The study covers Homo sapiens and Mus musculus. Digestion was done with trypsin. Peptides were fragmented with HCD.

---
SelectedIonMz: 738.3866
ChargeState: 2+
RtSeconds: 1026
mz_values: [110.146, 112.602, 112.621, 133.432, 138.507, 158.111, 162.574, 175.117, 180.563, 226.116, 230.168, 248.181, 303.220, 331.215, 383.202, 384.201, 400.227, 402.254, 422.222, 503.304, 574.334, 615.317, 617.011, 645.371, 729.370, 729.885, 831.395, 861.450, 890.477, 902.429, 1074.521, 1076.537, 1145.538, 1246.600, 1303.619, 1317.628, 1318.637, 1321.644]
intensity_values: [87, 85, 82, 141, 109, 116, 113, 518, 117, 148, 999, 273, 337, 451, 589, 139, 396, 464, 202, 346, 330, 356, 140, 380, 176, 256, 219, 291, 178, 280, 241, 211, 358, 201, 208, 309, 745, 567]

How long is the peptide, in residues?
The peptide has 13 residues.

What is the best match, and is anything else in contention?
#1 (tmt)-TATAASEQSPGAR, probability 0.99

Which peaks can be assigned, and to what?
{"intact tag": 230.17, "y4-NH3": 383.20, "y1": 175.12, "b2": 402.25, "b1": 331.22, "y4": 400.23, "b5": 645.37, "y12": 1145.54, "y6": 615.32, "b3": 503.30, "a1": 303.22, "b4": 574.33, "b7": 861.45, "y9": 902.43, "prec-NH3^2": 729.89, "y11": 1074.52, "y8": 831.40, "b9": 1076.54, "prec-H2O^2": 729.37, "int PGA": 226.12}

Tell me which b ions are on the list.
b1, b2, b3, b4, b5, b7 and b9.

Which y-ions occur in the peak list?
y1, y4, y6, y8, y9, y11 and y12.